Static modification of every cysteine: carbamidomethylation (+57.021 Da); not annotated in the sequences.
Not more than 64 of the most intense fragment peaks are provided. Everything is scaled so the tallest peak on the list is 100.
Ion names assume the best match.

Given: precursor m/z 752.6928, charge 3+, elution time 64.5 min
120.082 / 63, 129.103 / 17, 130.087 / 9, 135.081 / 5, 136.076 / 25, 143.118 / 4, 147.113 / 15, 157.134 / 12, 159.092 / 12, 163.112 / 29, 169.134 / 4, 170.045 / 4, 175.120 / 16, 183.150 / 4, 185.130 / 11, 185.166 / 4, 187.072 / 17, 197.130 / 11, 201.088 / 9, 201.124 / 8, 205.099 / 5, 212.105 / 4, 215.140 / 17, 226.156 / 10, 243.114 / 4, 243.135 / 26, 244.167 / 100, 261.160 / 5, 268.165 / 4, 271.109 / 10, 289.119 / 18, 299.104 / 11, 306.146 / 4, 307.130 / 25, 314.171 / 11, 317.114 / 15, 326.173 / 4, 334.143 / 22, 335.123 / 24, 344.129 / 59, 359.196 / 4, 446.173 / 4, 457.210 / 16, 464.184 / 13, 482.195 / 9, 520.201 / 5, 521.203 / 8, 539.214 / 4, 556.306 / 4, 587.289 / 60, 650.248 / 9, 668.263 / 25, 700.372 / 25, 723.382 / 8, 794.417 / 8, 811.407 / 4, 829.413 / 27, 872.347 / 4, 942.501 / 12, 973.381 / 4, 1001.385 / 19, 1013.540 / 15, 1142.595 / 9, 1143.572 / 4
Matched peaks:
y1 +K: 147.113
y2 +P: 244.167
y3 +D: 359.196
y5 +PM: 587.289
y6 +L: 700.372
y7 +E: 829.413
y8 +I: 942.501
y9 +A: 1013.540
y10 +E: 1142.595
b2 +(+42.01)-EY: 335.123
b3 +F: 482.195
b4 +G: 539.214
b5 +E: 668.263
b7 +FG: 872.347
b8 +E: 1001.385
y1-H2O: 129.103
y1-NH3: 130.087
y2-H2O: 226.156
y7-H2O: 811.407
b2-H2O: 317.114
b3-H2O: 464.184
b4-H2O: 521.203
b5-H2O: 650.248
a2: 307.130
internal AI-CO: 157.134
internal AI: 185.130
internal GE: 187.072
internal EA: 201.088
internal FG: 205.099
internal EI-CO: 215.140
internal EI: 243.135
internal IEA: 314.171
internal FGE: 334.143
internal PMD: 344.129
internal LPMD: 457.210
F immonium: 120.082
Y immonium: 136.076
Proposed sequence: (+42.01)-EYFGEFGEIEAIELPMDPK
Confidence: 0.80
Observed mass: 2255.057 Da

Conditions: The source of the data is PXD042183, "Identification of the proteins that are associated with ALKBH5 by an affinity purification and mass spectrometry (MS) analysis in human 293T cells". This one is from Homo sapiens. Sample details: strain: HEK293T; material: nuclear extract; genotype: overexpression of HA-tagged ALKBH5; treatment: anti-HA affinity purification (bait HA-ALKBH5); medium: DMEM with 10% fetal bovine serum; extract: anti-HA immunoprecipitate, in-gel. Protease for the digest: trypsin. Instrument and fragmentation method: Q Exactive, HCD.